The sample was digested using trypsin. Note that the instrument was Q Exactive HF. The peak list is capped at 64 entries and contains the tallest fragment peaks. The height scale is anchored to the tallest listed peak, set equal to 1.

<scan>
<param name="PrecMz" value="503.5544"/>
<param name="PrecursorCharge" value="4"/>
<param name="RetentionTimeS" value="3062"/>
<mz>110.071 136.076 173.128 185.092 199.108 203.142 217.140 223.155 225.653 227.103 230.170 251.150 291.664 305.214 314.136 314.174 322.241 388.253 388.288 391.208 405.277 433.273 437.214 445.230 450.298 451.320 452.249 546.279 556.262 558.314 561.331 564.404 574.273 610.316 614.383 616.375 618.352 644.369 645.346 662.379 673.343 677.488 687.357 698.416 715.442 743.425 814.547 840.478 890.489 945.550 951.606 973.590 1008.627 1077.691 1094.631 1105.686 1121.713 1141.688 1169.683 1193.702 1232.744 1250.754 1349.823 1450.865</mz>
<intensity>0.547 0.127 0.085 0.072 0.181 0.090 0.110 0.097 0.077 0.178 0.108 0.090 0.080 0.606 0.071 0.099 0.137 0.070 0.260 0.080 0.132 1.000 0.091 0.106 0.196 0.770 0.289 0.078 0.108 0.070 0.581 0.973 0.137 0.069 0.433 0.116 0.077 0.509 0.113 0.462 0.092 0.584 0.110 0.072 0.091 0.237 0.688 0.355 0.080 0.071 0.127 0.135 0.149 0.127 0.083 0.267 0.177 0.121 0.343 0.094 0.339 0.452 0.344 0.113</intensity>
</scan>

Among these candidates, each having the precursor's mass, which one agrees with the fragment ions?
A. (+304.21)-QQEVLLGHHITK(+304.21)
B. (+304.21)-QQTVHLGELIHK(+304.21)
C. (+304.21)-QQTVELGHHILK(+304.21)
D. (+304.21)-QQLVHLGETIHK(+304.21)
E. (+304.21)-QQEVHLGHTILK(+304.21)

Choice C ((+304.21)-QQTVELGHHILK(+304.21)).

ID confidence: 99%
Fragment ions: H immonium = 110.07, int(HI-CO) = 223.16, int(HI) = 251.15, whole tag = 305.21, a1 = 405.28, b1 = 433.27, int(ELGH) = 437.21, int(LGHH) = 445.23, y1 = 451.32, b2 = 561.33, y2 = 564.40, b3-H2O = 644.37, b3-NH3 = 645.35, b3 = 662.38, y3 = 677.49, y4 = 814.55, b5 = 890.49, y5 = 951.61, y6 = 1008.63, y7 = 1121.71, y8-H2O = 1232.74, y8 = 1250.75, y9 = 1349.82, y10 = 1450.87